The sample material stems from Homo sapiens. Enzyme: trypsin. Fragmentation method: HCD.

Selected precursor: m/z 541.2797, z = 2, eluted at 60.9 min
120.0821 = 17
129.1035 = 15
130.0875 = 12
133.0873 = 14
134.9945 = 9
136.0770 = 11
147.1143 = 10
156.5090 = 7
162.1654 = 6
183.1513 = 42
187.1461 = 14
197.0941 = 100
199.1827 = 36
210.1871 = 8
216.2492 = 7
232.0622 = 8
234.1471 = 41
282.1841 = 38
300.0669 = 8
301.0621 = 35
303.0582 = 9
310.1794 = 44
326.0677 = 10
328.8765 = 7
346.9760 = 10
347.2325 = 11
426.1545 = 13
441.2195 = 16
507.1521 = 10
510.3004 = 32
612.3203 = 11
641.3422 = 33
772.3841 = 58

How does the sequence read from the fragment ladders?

The neutral mass calculated from the precursor m/z 541.2797 and charge 2+ is 1080.545 Da.

From a start of water plus a proton (19.018), the y ions read from the C-terminal end:
y1 147.1143: +128.0965 = K
y2 234.1471: +87.0328 = S
y3 347.2325: +113.0854 = L/I
y4 510.3004: +163.0679 = Y
y5 641.3422: +131.0418 = M
y6 772.3841: +131.0419 = M
Intact peptide (MH+) less the final y ion: 309.17 = a gap of unknown composition

The b series goes from the N-terminus, and its starting value is a proton (1.007):
b? 197.0941: +196.0868 = a gap of unknown composition
b? 310.1794: +113.0853 = L/I
b? 441.2195: +131.0401 = M

These steps get as far as [196.0868 Da]LMMYLSK, leaving the gaps open. L stands for leucine or isoleucine, which have the same mass.

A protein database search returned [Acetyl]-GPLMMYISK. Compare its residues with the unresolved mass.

The gap of 196.0868 is [Acetyl]-GP, calculated 196.085.
Peptide mass: 1080.535 Da (calculated).

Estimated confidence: 99%
Fragment annotation:
147.11,y(1)
234.15,y(2)
347.23,y(3)
510.30,y(4)
641.34,y(5)
772.38,y(6)
197.09,b(2)
310.18,b(3)
441.22,b(4)
129.10,y(1)-H2O
130.09,y(1)-NH3
282.18,a(3)
426.15,internal MMY
136.08,immonium Y